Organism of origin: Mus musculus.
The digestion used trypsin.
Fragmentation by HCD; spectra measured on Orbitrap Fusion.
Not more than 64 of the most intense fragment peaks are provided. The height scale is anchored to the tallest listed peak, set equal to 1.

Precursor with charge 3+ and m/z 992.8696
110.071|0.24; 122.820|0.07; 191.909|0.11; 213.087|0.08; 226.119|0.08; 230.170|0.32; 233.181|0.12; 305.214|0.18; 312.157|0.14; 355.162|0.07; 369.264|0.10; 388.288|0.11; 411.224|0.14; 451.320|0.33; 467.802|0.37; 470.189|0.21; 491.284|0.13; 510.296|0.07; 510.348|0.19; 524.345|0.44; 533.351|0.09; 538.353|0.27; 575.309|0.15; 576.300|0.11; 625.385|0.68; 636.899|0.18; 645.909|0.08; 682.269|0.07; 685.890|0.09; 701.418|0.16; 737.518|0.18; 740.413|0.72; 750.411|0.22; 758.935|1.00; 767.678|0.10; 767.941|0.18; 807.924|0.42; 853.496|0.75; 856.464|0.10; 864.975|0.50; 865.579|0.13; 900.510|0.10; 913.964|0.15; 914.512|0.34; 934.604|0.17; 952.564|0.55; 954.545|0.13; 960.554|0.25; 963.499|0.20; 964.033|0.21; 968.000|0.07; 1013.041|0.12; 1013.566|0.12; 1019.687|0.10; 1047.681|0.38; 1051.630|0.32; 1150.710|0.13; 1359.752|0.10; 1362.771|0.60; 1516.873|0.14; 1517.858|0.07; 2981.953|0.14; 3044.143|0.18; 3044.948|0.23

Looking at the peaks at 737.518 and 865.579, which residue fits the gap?
The residue mass of glutamine (Q) is 128.059, which matches the gap of 128.061.

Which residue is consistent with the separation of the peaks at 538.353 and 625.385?
The residue mass of serine (S) is 87.032, which matches the gap of 87.032.

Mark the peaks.
y1 = 451.320 | y2 = 538.353 | y3 = 625.385 | y4 = 740.413 | y5 = 853.496 | y6 = 952.564 | y7 = 1051.630 | y8 = 1150.710 | y10 = 1362.771 | b1 = 737.518 | b1++ = 369.264 | b2 = 865.579 | b6++ = 685.890 | b7++ = 750.411 | b8++ = 807.924 | b10++ = 913.964 | b11++ = 963.499 | b12++ = 1013.041 | b3-H3PO4 = 934.604 | b3-H3PO4++ = 467.802 | b4-H3PO4 = 1047.681 | b4-H3PO4++ = 524.345 | b6-H3PO4++ = 636.899 | b7-H3PO4++ = 701.418 | b8-H3PO4 = 1516.873 | b8-H3PO4++ = 758.935 | b10-H3PO4++ = 864.975 | b11-H3PO4++ = 914.512 | DP internal = 213.087 | PQ internal = 226.119 | PDV internal = 312.157 | PQE internal = 355.162 | PDVV internal = 411.224 | PQED internal = 470.189 | PDVVV internal = 510.296 | PQEDPD internal = 682.269 | cleaved tag = 305.214

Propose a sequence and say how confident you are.
1. [+304.2071]-K[+304.2071]QS[+79.9663]LPQEDPDVVVIDSSK[+304.2071] (almost certain)

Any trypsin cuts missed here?
1, located after K1.

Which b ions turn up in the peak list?
b1, b2, b6, b7, b8, b10, b11 and b12.

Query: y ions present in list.
y1, y2, y3, y4, y5, y6, y7, y8 and y10.

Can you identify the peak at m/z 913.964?
The identity of the m/z 913.964 peak is b10++: the first 10 residues (KQSLPQEDPD), charge 2+.